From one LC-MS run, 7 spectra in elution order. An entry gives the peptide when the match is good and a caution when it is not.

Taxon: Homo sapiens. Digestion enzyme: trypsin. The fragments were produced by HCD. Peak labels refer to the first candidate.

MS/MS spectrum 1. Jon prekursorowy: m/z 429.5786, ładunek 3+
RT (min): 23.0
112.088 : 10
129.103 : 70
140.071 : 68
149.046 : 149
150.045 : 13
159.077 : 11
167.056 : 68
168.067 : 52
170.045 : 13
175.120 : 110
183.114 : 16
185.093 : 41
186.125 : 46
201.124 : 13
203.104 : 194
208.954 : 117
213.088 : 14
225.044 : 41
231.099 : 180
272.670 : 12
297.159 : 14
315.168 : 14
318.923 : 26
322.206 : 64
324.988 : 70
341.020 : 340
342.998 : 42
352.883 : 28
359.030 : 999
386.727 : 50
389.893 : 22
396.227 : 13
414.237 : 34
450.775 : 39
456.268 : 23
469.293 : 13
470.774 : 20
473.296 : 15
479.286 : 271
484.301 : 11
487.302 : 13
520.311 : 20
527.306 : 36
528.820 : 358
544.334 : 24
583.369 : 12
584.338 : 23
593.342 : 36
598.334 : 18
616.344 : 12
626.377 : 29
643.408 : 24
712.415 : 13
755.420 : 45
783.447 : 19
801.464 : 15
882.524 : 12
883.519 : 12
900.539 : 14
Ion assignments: y1 +R = 175.120 | y4 +AAR = 473.296 | y5 +A = 544.334 | y5^2 = 272.670 | y6 +V = 643.408 | y6^2 = 322.206 | y7^2 +E = 386.727 | y8 +K = 900.539 | y8^2 = 450.775 | y9^2 +G = 479.286 | y10^2 +V = 528.820 | y10^3 = 352.883 | y11^2 +E = 593.342 | b2 +TE = 231.099 | y4-17 = 456.268 | y5-17 = 527.306 | y6-17 = 626.377 | y7-17 = 755.420 | y8-18 = 882.524 | y8-17 = 883.519 | y9-17^2 = 470.774 | y10-17^2 = 520.311 | y11-18^2 = 584.338 | b2-18 = 213.088 | a2 = 203.104 | internal GKE-18 = 297.159 | internal GKE = 315.168 | internal EVGK = 414.237 | imm R-17 = 112.088
Best hit: TEVGKEVAAARR (prob. 0.99)
Bonds covered: 9 of 11 | Organism: Homo sapiens

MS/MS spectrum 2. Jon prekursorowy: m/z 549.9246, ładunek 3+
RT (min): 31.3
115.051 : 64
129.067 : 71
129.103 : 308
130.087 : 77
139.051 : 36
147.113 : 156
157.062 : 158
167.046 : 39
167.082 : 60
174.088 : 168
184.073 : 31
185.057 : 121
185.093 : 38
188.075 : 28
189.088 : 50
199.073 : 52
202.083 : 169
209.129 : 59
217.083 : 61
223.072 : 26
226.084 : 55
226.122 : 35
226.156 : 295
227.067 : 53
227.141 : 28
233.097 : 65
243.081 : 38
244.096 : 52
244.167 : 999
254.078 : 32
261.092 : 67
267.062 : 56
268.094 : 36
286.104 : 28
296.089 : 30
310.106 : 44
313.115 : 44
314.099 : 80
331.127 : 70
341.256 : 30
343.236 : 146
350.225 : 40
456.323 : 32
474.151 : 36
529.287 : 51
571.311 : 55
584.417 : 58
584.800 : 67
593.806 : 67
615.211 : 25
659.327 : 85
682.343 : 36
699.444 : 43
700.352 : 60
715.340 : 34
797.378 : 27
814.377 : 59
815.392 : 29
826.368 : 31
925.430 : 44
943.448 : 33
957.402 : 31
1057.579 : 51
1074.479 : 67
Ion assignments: y1 +K = 147.113 | y2 +P = 244.167 | y3 +V = 343.236 | y4 +I = 456.323 | y5 +K = 584.417 | y6 +D = 699.444 | y6^2 = 350.225 | y9^2 +NEN[Deamidated] = 529.287 | y10^2 +E = 593.806 | y11^2 +M = 659.327 | b2 +NS = 202.083 | b3 +E = 331.127 | y1-18 = 129.103 | y1-17 = 130.087 | y2-18 = 226.156 | y2-17 = 227.141 | y10-18^2 = 584.800 | y12-17^2 = 715.340 | b2-18 = 184.073 | b2-17 = 185.057 | b3-18 = 313.115 | b3-17 = 314.099 | a2 = 174.088 | internal SE-28 = 189.088 | internal SE-18 = 199.073 | internal SE = 217.083 | internal EN-18 = 226.084 | internal EM-28 = 233.097 | internal EM-18 = 243.081 | internal EN = 244.096 | internal EM = 261.092 | internal KIV = 341.256 | internal NEN[Deamidated]D = 474.151
Best hit: NSEMENEN[Deamidated]DKIVPK (prob. 0.60) or NSEMEN[Deamidated]ENDKIVPK (prob. 0.40)
Localization is not certain.
Organism: Homo sapiens

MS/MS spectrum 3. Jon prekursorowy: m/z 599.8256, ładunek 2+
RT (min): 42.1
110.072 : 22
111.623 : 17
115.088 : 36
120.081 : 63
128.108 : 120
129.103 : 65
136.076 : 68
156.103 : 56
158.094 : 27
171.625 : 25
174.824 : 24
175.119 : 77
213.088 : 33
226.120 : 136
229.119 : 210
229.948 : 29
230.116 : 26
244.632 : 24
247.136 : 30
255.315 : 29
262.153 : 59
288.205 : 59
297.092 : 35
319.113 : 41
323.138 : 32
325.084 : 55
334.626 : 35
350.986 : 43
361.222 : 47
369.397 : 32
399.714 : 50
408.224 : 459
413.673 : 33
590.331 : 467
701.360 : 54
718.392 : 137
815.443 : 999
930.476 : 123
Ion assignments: y1 +R = 175.119 | y2 +S = 262.153 | y3 +V = 361.222 | y5 +TQ = 590.331 | y6 +Q = 718.392 | y7 +P = 815.443 | y7^2 = 408.224 | y8 +D = 930.476 | b1 +[Acetyl]-L = 156.103 | y1-17 = 158.094 | y6-17 = 701.360 | y7-17^2 = 399.714 | a1 = 128.108 | internal DP = 213.088 | internal PQ = 226.120 | internal ID = 229.119 | internal QT = 230.116
Best hit: [Acetyl]-LIDPQTQVSR (prob. 0.99)
Bonds covered: 8 of 9 | Organism: Homo sapiens

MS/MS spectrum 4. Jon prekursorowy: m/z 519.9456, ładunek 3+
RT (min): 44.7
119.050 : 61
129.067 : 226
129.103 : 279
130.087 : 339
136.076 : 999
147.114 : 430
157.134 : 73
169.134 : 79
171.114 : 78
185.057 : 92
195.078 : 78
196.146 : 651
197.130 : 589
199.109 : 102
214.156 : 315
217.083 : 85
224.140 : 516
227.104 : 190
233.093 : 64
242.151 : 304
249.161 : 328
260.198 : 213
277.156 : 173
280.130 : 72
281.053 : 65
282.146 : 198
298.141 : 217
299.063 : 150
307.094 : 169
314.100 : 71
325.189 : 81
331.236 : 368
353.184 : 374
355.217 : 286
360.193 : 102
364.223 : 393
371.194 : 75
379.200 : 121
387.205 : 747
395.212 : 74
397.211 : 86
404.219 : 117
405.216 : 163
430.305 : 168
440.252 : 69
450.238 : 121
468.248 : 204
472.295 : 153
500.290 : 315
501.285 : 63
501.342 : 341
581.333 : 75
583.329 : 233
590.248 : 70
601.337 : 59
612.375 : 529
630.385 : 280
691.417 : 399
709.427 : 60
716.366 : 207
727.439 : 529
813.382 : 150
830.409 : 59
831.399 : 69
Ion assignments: y1 +K = 147.114 | y2 +I = 260.198 | y3 +A = 331.236 | y4 +V = 430.305 | y5 +A = 501.342 | y6 +E = 630.385 | y7 +P = 727.439 | y7^2 = 364.223 | b7 = 831.399 | y1-18 = 129.103 | y1-17 = 130.087 | y6-18 = 612.375 | y7-18 = 709.427 | y7-18^2 = 355.217 | b7-18 = 813.382 | a2 = 197.130 | a3 = 360.193 | internal AV = 171.114 | internal PE-28 = 199.109 | internal TD = 217.083 | internal PE = 227.104 | internal AVA = 242.151 | internal IY-28 = 249.161 | internal IY = 277.156 | internal PEA-18 = 280.130 | internal PEA = 298.141 | internal EAVA = 371.194 | internal PEAV = 397.211 | internal PEAVA = 468.248 | internal PEAVAI = 581.333 | imm Y = 136.076
Best hit: [Gln->pyro-Glu]-QIYLTDNPEAVAIK (prob. 0.99)
Bonds covered: 7 of 13 | Organism: Homo sapiens

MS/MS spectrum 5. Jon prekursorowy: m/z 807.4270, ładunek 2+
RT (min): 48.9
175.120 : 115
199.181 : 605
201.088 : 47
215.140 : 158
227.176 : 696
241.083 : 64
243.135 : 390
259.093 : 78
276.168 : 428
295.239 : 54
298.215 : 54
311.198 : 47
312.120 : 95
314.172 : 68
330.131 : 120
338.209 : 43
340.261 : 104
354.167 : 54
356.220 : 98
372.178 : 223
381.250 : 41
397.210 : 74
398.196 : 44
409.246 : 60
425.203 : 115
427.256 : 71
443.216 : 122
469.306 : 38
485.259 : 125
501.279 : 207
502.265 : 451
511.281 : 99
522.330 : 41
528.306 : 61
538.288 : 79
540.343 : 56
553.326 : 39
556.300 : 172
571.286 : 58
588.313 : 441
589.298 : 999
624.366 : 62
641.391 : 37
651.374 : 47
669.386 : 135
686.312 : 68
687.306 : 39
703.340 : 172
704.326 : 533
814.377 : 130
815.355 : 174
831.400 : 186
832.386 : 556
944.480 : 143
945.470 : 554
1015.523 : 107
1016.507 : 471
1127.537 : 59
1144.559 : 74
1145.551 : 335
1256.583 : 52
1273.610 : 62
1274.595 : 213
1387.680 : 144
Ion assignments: y1 +R = 175.120 | y2 +T = 276.168 | y4 +PQ[Deamidated] = 502.265 | y5 +S = 589.298 | y6 +D = 704.326 | y7 +Q = 832.386 | y8 +L = 945.470 | y9 +A = 1016.507 | y10 +E = 1145.551 | y11 +E = 1274.595 | y12 +L = 1387.680 | b2 +LL = 227.176 | b3 +L = 340.261 | b4 +E = 469.306 | b6 +EA = 669.386 | y5-18 = 571.286 | y6-18 = 686.312 | y6-17 = 687.306 | y7-18 = 814.377 | y7-17 = 815.355 | y10-18 = 1127.537 | y11-18 = 1256.583 | b6-18 = 651.374 | a2 = 199.181 | a6 = 641.391 | internal EA = 201.088 | internal LE-28 = 215.140 | internal EE-18 = 241.083 | internal LE = 243.135 | internal EE = 259.093 | internal EEA-18 = 312.120 | internal EAL = 314.172 | internal EEA = 330.131 | internal LLE-18 = 338.209 | internal LEE-18 = 354.167 | internal LLE = 356.220 | internal LEE = 372.178 | internal LEEA = 443.216
Best hit: LLLEEALQDSPQ[Deamidated]TR (prob. 0.95)
Bonds covered: 11 of 13 | Organism: Homo sapiens

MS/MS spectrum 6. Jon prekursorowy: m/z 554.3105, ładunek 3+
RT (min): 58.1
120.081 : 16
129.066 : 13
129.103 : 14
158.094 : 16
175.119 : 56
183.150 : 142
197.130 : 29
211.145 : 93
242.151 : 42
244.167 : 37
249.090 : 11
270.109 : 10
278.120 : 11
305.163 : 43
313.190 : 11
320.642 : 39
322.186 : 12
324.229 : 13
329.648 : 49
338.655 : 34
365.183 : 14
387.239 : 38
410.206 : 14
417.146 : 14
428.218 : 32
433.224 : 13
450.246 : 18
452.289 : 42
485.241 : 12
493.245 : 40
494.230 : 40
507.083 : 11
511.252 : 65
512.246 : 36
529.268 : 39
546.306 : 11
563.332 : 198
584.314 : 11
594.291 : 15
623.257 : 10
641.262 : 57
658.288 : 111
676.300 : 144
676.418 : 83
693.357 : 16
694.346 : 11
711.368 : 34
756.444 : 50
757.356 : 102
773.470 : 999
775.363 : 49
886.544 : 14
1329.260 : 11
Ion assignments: y1 +R = 175.119 | y2 +F = 322.186 | y3 +Q = 450.246 | y4 +I = 563.332 | y5 +I = 676.418 | y6 +P = 773.470 | y6^2 = 387.239 | y7 +L = 886.544 | b2 +QL = 242.151 | b3 +A = 313.190 | b4 +D = 428.218 | b5 +T = 529.268 | b6 +M[Oxidation] = 676.300 | b7 +V = 775.363 | y1-17 = 158.094 | y2-17 = 305.163 | y3-17 = 433.224 | y4-17 = 546.306 | y6-17 = 756.444 | b4-18 = 410.206 | b5-18 = 511.252 | b6-18 = 658.288 | b7-64 = 711.368 | b7-18 = 757.356 | internal LP-28 = 183.150 | internal LP = 211.145 | internal TM[Oxidation] = 249.090 | internal LPI = 324.229 | internal PIIQ = 452.289 | imm F = 120.081
Best hit: QLADTM[Oxidation]VLPIIQFR (prob. 0.99)
Bonds covered: 12 of 13 | Organism: Homo sapiens

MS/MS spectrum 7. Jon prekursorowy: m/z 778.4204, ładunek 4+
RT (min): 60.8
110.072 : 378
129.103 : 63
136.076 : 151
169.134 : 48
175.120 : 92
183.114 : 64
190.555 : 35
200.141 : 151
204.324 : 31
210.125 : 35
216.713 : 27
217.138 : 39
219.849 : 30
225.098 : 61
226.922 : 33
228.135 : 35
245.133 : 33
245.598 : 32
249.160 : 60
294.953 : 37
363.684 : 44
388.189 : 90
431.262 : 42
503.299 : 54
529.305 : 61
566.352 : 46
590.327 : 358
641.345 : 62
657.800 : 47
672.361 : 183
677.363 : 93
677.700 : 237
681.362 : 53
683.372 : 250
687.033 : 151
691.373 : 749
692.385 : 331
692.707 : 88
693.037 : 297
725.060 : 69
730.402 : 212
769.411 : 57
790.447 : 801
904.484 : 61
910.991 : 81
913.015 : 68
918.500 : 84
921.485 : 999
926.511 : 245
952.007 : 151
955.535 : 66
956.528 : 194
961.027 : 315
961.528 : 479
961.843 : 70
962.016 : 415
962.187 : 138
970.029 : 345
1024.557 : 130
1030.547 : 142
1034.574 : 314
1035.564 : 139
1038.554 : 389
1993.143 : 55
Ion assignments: y1 +R = 175.120 | y4 +QSL = 503.299 | y5 +S = 590.327 | y6 +T = 691.373 | y7 +V = 790.447 | y8 +M = 921.485 | y9 +L = 1034.574 | y25^3 = 961.528 | b2 +QV = 228.135 | b16^2 = 926.511 | b17^2 +S = 970.029 | b18^2 +H = 1038.554 | b18^3 = 692.707 | b19^3 +L = 730.402 | b2-18 = 210.125 | b10-17^2 = 529.305 | b17-18^2 = 961.027 | a2 = 200.141 | internal LM-28 = 217.138 | internal SH = 225.098 | internal LM = 245.133 | imm H = 110.072 | b18^3+i = 693.037
Best hit: QVLAARAIHNIFRMTESHLMVTSQSLR picked at isotope +1 (prob. 0.90)
Bonds covered: 10 of 26 | Organism: Homo sapiens